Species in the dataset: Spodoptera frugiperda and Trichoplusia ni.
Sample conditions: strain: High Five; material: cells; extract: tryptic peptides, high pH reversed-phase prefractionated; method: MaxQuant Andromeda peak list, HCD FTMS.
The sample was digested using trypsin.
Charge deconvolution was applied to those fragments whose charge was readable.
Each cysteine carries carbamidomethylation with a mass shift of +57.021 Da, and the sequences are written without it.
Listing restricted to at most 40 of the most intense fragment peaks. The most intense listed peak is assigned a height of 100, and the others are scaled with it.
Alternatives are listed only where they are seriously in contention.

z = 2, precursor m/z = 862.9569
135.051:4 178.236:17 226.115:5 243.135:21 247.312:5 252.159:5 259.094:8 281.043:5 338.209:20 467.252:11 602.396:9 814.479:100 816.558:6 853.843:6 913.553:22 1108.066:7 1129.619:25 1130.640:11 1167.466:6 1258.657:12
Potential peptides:
1) (-17.03)-QLLEESEVPDTVVRK: fairly high, 90%
Mods: cyclisation to pyroglutamate on the N-terminus; Chemical formula: C75H125N19O27; Monoisotopic mass: 1723.8992 Da; Bond coverage: 6 of 14; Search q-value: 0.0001; Observed mass: 1723.899 Da
Annotation: y7+ (814.479), y10+ (1129.619), y8+ (913.553), internal-LE (243.135), b3+ (338.209), y11+ (1258.657), b4+ (467.252), y5+ (602.396), internal-EE (259.094)